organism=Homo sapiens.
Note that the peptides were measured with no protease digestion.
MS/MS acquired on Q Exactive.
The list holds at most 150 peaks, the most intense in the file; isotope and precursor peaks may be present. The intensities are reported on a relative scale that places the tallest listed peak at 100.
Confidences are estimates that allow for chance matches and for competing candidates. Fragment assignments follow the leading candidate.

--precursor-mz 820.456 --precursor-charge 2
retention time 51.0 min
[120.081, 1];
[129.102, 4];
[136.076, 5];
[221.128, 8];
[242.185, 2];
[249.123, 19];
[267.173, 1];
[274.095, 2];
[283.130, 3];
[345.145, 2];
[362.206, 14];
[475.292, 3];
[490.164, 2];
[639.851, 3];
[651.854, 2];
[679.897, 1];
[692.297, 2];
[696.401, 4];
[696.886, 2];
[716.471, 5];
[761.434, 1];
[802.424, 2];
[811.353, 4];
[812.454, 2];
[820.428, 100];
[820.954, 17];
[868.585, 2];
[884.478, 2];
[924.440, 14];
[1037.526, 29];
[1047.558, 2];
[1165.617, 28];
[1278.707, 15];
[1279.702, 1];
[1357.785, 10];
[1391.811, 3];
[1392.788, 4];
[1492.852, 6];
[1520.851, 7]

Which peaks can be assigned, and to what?
y2	283.130
y6	811.353
y7	924.440
y8	1037.526
y9	1165.617
y10	1278.707
y10(2+)	639.851
y11	1391.811
y11(2+)	696.401
b2	249.123
b3	362.206
b4	475.292
b6	716.471
b11	1357.785
b12	1520.851
a2	221.128
a12	1492.852
int(IK)	242.185
immonium F	120.081
immonium Y	136.076
y10 isotope	1279.702

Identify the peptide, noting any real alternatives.
TFIIKIIRDEQYT
Estimated confidence: 99%
Other candidates: none

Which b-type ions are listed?
b2, b3, b4, b6, b11 and b12.

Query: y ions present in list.
y2, y6, y7, y8, y9, y10 and y11.

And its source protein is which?
Leucyl-cystinyl aminopeptidase (LNPEP, Q9UIQ6), residues 314 to 326.

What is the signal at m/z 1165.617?
m/z 1165.617 is identified as y9, representing the last 9 residues (KIIRDEQYT), charge 1+.